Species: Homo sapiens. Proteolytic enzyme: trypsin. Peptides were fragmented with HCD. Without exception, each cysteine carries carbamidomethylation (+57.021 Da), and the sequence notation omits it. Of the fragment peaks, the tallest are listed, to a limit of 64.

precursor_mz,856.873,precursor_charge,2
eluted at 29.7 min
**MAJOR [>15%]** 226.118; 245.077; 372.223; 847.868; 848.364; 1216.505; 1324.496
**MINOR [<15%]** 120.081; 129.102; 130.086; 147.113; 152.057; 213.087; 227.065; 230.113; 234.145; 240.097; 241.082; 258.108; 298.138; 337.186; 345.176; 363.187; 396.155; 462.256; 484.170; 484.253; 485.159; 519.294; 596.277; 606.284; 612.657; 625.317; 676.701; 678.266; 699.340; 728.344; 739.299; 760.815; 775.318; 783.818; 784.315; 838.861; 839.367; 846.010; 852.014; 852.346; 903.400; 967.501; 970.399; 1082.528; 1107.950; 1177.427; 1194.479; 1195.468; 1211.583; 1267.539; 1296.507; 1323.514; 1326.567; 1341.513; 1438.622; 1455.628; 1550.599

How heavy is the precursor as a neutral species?
Evaluating 2 × (m/z − 1.00728) gives 1711.731 Da.

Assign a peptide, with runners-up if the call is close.
QEEDEDYREFPQK (very strong)

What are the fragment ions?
{"147.113": "y1", "372.223": "y3", "519.294": "y4", "967.501": "y7", "484.253": "y7++", "1082.528": "y8", "1211.583": "y9", "606.284": "y9++", "1455.628": "y11", "258.108": "b2", "1341.513": "b10", "783.818": "b12++", "129.102": "y1-H2O", "130.086": "y1-NH3", "1438.622": "y11-NH3", "240.097": "b2-H2O", "241.082": "b2-NH3", "484.170": "b4-H2O", "485.159": "b4-NH3", "1177.427": "b9-NH3", "1323.514": "b10-H2O", "1324.496": "b10-NH3", "775.318": "b12-NH3++", "230.113": "a2", "847.868": "parent-H2O++", "848.364": "parent-NH3++", "226.118": "internal PQ", "227.065": "internal ED-H2O", "245.077": "internal ED", "596.277": "internal YREF", "120.081": "imm. F", "784.315": "b12++ 13C"}

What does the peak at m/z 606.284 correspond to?
The ion y9++ gives the peak at m/z 606.284; it corresponds to the last 9 residues (EDYREFPQK), charge 2+.

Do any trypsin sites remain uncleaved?
1: after R8.

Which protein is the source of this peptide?
Zinc finger protein 512 (ZNF512, Q96ME7), residues 107 to 119.